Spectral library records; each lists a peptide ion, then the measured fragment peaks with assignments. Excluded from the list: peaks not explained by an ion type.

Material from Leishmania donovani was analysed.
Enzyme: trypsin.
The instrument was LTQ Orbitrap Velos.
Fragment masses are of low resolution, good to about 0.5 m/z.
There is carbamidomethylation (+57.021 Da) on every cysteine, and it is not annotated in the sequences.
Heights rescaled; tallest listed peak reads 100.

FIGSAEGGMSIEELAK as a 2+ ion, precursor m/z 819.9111
1378.71  100 <y14+>
789.38  80 <y7+>
1034.49  70 <y10+>
1163.44  65 <y11+>
977.49  55 <y9+>
1234.52  39 <y12+>
589.25  38 <y5+>
702.44  30 <y6+>
920.52  27 <y8+>
1145.52  26 <y11-H2O+>
832.29  20 <b9-H2O+>
587.31  18 <b6-H2O+>
443.14  16 <y4-NH3+>
661.37  15 <y13++>
460.27  15 <y4+>
644.37  15 <b7-H2O+>
1035.46  14 <y10+ M+1>
1050.43  12 <b11+>
590.07  12 <y5+ M+1>
1179.46  12 <b12+>
1474.68  9 <b15-H2O+ or y15-NH3+>
405.18  8 <b4+>
P(correct): 99%